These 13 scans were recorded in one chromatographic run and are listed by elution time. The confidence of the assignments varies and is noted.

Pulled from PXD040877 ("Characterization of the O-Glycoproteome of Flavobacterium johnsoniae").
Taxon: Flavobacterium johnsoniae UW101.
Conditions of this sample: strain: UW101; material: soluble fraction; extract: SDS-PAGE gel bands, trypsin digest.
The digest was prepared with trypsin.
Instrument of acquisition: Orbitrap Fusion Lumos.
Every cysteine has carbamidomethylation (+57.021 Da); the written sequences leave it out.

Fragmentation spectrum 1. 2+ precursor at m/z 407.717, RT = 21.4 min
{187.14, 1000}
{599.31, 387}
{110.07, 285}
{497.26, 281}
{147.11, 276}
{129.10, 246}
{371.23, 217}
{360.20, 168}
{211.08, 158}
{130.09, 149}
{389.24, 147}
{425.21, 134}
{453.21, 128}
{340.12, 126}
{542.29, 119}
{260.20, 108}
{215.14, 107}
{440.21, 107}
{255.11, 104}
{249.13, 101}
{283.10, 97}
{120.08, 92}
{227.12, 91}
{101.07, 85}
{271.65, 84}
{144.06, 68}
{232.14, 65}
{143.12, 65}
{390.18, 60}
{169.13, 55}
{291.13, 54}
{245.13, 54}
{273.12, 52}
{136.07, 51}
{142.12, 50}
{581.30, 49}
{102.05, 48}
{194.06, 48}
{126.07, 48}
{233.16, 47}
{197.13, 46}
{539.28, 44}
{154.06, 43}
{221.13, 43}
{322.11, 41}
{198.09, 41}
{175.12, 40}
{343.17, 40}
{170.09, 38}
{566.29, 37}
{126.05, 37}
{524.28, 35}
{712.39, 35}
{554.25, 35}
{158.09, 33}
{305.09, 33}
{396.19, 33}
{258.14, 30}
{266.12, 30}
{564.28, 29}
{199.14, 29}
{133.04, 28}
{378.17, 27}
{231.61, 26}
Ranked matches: unassigned

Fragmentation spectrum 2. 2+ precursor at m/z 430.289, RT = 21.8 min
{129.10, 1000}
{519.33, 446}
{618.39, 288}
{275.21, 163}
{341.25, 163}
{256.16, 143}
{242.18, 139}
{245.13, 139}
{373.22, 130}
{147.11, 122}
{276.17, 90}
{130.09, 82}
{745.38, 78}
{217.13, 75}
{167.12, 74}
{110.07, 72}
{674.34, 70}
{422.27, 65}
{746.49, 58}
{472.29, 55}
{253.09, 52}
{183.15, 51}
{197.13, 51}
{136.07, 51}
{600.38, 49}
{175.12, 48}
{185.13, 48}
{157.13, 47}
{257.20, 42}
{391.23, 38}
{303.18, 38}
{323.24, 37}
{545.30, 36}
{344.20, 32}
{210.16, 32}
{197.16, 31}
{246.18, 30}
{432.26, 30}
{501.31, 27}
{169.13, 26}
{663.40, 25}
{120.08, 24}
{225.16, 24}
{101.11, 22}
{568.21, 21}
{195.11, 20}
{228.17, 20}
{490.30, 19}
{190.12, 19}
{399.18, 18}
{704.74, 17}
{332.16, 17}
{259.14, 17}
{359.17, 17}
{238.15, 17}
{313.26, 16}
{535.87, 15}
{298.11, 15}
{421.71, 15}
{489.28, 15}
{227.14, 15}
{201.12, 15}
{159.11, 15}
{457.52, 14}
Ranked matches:
1. LKVPFKK (confidence 98%)
Molecular formula: C43H74N10O8
Monoisotopic mass: 858.5691 Da
Bonds covered: 6 of 6
Protein: PAS/PAC sensor protein (Fjoh_0882, A5FLK7)
Assignments:
ion	m/z
imm K	101.11
imm F	120.08
y1-H2O	129.10
y1-NH3	130.09
y1	147.11
b2-NH3	225.16
b2	242.18
y2-H2O	257.20
y2	275.21
a3	313.26
b3-H2O	323.24
b3	341.25
internal VPF	344.20
internal PFK	373.22
y3	422.27
internal KVPF	472.29
y4-H2O	501.31
y4	519.33
y5	618.39
y6	746.49

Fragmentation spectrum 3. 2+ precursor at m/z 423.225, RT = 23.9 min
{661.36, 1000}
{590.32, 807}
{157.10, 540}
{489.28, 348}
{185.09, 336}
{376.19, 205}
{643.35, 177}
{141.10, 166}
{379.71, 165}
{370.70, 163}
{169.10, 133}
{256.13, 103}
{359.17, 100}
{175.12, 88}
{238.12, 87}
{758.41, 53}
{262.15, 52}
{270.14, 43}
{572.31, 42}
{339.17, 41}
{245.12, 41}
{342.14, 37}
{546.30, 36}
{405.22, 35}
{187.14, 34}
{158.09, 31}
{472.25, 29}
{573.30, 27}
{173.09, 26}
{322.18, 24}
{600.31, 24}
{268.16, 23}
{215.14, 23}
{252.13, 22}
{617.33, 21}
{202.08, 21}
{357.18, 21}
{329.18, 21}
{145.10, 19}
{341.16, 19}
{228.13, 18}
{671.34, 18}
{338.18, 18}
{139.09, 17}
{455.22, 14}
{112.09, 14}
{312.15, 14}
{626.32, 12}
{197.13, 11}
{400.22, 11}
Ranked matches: unassigned

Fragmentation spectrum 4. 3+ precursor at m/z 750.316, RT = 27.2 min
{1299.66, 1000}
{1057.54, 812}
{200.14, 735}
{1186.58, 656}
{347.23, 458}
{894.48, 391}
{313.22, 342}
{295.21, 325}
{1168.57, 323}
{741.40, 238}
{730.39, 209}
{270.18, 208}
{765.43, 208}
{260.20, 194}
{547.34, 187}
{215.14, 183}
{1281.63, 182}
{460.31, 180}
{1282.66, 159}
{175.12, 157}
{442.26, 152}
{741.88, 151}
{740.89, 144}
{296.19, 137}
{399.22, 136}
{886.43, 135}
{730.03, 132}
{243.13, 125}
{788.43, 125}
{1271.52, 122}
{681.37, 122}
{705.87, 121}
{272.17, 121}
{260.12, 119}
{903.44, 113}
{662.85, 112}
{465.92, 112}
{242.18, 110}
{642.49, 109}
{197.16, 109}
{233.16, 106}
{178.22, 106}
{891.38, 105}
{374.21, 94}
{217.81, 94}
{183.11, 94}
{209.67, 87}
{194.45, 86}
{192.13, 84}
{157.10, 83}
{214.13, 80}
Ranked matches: none found

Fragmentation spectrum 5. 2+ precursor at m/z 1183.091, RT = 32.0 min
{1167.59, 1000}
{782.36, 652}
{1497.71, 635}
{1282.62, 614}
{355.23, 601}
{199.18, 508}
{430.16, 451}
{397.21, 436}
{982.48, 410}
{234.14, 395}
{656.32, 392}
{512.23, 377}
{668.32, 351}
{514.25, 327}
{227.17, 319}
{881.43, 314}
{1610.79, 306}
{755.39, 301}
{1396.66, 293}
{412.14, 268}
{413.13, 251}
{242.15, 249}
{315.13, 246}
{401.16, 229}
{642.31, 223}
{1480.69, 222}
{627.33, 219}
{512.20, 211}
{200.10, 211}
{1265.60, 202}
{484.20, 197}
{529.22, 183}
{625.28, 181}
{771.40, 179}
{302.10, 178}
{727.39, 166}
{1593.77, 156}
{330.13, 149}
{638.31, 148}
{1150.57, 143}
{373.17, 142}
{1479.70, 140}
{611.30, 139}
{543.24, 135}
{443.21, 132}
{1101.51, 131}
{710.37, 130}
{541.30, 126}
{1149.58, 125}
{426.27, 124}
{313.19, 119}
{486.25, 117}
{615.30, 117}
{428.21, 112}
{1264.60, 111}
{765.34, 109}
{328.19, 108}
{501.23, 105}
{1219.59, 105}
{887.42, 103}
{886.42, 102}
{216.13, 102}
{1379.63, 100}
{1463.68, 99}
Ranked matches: no confident match

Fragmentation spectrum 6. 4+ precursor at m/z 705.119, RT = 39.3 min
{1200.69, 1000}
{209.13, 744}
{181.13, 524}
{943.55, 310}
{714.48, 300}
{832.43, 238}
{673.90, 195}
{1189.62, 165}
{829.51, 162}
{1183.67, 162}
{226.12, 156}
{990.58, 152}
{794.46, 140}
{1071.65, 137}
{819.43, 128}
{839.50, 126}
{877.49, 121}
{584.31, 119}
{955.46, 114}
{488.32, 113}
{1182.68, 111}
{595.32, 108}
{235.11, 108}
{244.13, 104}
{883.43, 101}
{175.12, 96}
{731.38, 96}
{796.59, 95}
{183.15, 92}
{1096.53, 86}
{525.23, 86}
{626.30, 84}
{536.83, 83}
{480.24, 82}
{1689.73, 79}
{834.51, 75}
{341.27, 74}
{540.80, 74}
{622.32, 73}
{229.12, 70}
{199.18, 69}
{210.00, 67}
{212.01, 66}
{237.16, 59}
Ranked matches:
1. KLHLTFVLNNDFGEPLFTFSHVNK (confidence 60%)
Assignments:
ion	m/z
y2-NH3	244.13
y5	584.31
y10^2+	595.32
y6	731.38
y7	832.43
b7	839.50
y10	1189.62

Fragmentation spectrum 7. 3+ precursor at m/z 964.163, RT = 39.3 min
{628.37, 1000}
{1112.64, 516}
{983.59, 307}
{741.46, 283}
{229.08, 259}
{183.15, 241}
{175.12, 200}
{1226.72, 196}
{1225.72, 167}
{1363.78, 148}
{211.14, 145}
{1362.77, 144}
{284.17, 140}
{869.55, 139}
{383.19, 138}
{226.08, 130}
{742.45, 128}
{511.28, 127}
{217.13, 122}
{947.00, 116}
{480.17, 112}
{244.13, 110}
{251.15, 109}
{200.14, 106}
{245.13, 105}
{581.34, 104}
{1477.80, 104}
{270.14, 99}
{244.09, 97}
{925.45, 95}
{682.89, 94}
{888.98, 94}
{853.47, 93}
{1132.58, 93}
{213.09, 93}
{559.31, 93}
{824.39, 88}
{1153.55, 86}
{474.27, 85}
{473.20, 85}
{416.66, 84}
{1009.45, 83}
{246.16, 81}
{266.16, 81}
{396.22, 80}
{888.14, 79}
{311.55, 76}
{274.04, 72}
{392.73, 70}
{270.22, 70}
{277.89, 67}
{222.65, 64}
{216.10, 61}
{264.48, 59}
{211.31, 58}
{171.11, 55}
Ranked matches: no reliable match

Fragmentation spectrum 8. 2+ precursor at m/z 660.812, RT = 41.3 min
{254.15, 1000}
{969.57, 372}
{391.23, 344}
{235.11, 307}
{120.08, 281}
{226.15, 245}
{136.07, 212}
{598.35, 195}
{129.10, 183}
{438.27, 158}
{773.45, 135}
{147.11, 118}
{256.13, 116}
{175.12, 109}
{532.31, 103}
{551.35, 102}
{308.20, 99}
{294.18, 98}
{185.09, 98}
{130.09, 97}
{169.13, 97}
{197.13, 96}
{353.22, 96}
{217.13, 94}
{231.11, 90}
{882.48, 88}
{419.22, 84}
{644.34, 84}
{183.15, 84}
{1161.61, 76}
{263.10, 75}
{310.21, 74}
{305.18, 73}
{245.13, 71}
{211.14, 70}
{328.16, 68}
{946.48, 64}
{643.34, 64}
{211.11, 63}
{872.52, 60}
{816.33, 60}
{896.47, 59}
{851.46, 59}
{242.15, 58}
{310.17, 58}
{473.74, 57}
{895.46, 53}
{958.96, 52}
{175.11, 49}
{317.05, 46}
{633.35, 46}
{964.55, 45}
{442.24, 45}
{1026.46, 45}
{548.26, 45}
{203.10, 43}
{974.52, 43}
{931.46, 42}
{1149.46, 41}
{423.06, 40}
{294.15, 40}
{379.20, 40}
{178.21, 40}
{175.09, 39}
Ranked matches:
1. DFYGNFSVPFK (confidence 80%)
Assignments:
ion	m/z
imm F	120.08
y1-H2O	129.10
y1-NH3	130.09
imm Y	136.07
y1	147.11
a2	235.11
b2	263.10
y2	294.18
y3	391.23
y8	895.46
y8 isotope	896.47

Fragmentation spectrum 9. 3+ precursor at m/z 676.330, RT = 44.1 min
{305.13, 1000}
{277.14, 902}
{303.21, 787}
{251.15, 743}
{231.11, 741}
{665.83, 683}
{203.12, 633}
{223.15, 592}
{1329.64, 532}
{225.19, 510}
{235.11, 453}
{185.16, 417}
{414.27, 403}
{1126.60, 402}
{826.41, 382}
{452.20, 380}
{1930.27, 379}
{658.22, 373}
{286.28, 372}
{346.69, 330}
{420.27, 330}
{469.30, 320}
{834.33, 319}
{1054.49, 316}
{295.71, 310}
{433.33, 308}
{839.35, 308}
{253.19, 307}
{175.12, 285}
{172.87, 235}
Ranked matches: unidentified

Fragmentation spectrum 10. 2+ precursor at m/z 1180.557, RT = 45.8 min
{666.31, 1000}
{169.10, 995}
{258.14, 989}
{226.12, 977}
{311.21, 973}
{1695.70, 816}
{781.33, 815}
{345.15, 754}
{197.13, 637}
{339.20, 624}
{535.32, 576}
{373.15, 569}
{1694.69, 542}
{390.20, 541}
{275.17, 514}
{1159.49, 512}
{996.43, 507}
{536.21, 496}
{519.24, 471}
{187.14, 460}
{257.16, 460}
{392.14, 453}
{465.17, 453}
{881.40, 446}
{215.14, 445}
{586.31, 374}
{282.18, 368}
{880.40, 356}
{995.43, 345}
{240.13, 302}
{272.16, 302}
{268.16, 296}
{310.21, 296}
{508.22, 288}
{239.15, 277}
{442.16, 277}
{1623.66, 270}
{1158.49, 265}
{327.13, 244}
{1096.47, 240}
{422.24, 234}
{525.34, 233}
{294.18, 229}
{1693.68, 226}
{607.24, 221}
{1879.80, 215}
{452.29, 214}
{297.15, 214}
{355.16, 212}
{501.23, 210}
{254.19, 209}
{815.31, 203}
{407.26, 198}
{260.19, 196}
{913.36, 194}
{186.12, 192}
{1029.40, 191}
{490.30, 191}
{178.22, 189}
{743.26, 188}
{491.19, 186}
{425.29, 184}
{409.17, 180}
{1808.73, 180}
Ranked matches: unidentified

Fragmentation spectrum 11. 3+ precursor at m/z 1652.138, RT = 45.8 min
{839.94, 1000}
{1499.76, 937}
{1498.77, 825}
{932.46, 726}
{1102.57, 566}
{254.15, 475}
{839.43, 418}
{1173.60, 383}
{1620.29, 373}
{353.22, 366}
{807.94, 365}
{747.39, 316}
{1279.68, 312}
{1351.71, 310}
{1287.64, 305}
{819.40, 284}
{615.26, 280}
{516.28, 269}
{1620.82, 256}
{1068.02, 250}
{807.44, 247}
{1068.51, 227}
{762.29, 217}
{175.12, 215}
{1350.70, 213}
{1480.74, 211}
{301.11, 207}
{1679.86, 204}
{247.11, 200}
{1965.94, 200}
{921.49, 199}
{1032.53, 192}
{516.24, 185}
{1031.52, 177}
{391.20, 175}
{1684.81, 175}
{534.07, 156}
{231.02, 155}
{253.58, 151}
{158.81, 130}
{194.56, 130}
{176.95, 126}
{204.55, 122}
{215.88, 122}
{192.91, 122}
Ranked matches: unassigned

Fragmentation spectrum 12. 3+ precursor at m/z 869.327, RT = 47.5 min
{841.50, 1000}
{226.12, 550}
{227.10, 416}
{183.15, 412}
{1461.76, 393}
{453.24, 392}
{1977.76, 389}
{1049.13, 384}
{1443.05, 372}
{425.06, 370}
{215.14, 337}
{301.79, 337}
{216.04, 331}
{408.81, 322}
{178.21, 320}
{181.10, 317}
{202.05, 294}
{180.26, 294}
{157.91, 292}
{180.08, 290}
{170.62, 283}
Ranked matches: unassigned

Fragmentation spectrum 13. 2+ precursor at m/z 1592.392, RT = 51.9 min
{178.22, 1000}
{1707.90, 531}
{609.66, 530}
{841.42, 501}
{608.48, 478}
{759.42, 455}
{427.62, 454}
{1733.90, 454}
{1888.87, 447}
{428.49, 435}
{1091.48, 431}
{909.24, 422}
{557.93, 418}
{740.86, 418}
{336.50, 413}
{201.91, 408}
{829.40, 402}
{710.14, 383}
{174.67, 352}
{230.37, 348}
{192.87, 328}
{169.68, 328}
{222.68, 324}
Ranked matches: unidentified